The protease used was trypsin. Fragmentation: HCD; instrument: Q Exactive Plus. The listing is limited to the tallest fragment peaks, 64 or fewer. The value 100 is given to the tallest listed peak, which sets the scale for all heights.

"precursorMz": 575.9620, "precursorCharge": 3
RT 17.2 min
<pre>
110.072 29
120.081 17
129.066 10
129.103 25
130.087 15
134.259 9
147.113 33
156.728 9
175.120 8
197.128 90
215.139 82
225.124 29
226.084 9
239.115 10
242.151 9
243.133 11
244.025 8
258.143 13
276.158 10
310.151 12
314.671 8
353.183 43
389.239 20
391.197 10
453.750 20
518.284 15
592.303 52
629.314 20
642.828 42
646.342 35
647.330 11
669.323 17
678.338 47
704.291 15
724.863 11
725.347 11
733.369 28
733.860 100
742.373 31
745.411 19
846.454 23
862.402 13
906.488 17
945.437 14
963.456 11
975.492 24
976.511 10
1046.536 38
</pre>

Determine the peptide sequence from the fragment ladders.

Neutral mass 1724.864 Da (precursor m/z 575.9620, 3+).

y series (read from the C-terminus; start 19.018, water plus a proton):
y1 147.113: +128.095 = K
y2 276.158: +129.045 = E
y3 389.239: +113.081 = L/I
y4 518.284: +129.045 = E
y5 646.342: +128.058 = Q
y6 745.411: +99.069 = V
y7 846.454: +101.043 = T
y8 975.492: +129.038 = E
y9 1046.536: +71.044 = A
Gap between the last y ion and the whole peptide (MH+): 679.34 = a gap, left open

From these steps alone: <gap 679.34>AETVQELEK. Leu and Ile weigh the same, so both are written L.

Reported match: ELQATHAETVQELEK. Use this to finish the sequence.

- ELQATH: calculated 679.329, observed 679.34
Whole peptide: calculated 1724.858 Da, measured 1724.864.

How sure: almost certain, 99%
Identified fragments: 110.072 immonium H | 129.103 y1-H2O | 130.087 y1-NH3 | 147.113 y1 | 215.139 a2 | 225.124 b2-H2O | 239.115 internal TH | 242.151 internal LQ | 243.133 b2 | 258.143 y2-H2O | 276.158 y2 | 310.151 internal ATH | 314.671 y5-H2O++ | 353.183 b3-H2O | 389.239 y3 | 518.284 y4 | 592.303 y10++ | 629.314 y5-NH3 | 642.828 y11++ | 646.342 y5 | 669.323 b12++ | 678.338 y12++ | 733.369 b7-H2O | 733.860 y13-NH3++ | 742.373 y13++ | 745.411 y6 | 846.454 y7 | 862.402 b8-H2O | 963.456 b9-H2O | 975.492 y8 | 1046.536 y9